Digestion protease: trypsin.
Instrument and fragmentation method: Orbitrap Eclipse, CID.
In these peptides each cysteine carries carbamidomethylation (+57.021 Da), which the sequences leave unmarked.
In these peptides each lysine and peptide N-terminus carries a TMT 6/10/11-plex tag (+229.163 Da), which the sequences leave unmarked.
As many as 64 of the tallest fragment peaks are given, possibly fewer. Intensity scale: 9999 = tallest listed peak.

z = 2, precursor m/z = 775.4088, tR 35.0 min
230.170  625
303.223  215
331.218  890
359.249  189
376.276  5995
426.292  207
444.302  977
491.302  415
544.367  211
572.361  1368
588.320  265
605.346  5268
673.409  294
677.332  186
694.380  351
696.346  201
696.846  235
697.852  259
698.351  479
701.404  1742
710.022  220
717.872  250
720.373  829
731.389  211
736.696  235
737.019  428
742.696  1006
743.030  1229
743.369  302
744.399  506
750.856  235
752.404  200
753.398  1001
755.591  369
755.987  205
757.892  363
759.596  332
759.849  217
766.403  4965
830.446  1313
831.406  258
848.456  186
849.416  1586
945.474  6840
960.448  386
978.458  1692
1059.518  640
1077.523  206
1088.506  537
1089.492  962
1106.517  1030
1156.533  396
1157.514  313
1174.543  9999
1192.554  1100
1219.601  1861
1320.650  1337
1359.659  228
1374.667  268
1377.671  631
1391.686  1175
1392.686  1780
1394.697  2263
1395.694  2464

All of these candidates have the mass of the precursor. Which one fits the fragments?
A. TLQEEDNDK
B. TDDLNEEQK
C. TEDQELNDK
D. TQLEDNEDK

The peptide is TLQEEDNDK (A). Per candidate, the matched b and y ions number 16 for A, 4 for B, 8 for C and 10 for D.

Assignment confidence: 99%
Peak annotations:
- 376.276: y1 +K
- 491.302: y2 +D
- 605.346: y3 +N
- 720.373: y4 +D
- 849.416: y5 +E
- 978.458: y6 +E
- 1106.517: y7 +Q
- 1219.601: y8 +L
- 331.218: b1 +T
- 444.302: b2 +L
- 572.361: b3 +Q
- 701.404: b4 +E
- 830.446: b5 +E
- 945.474: b6 +D
- 1059.518: b7 +N
- 1174.543: b8 +D
- 359.249: y1-NH3
- 588.320: y3-NH3
- 831.406: y5-H2O
- 960.448: y6-H2O
- 1088.506: y7-H2O
- 1089.492: y7-NH3
- 426.292: b2-H2O
- 1156.533: b8-H2O
- 1157.514: b8-NH3
- 303.223: a1
- 544.367: a3
- 673.409: a4
- 766.403: p-H2O²⁺
- 230.170: tag ion